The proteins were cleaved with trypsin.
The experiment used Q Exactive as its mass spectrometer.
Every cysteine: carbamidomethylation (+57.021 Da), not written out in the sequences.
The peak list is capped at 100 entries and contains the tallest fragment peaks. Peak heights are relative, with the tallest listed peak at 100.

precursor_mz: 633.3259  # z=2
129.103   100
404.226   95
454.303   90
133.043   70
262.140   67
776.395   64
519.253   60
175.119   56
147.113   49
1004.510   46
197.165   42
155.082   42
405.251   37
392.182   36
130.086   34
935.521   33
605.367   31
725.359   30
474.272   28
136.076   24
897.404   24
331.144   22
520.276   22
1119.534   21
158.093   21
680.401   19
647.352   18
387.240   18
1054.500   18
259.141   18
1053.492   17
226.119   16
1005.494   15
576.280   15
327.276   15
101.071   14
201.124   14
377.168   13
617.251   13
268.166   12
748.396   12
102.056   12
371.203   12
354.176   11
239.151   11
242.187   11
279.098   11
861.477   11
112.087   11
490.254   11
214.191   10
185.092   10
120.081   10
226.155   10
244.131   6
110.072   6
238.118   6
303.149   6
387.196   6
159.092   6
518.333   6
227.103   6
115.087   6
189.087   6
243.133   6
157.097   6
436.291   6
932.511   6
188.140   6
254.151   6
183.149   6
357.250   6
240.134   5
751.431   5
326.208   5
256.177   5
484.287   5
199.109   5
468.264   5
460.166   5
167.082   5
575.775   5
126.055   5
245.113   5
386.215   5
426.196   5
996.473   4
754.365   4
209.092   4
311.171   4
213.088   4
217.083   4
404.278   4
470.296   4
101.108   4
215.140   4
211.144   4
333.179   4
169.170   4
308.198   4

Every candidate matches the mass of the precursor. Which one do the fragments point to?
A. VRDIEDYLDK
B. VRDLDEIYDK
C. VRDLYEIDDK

The answer is C, VRDLYEIDDK. Per candidate, the matched b and y ions number 7 for A, 7 for B and 11 for C.

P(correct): 0.99
Peak identities:
101.108 → imm(K)
102.056 → imm(E)
112.087 → imm(R-NH3)
129.103 → y1-H2O
130.086 → y1-NH3
136.076 → imm(Y)
147.113 → y1
239.151 → b2-NH3
244.131 → y2-H2O
245.113 → y2-NH3
256.177 → b2
262.140 → y2
354.176 → b3-NH3
371.203 → b3
377.168 → y3
392.182 → DLY internal
484.287 → b4
490.254 → y4
647.352 → b5
748.396 → a6
776.395 → b6
1004.510 → b8
1119.534 → b9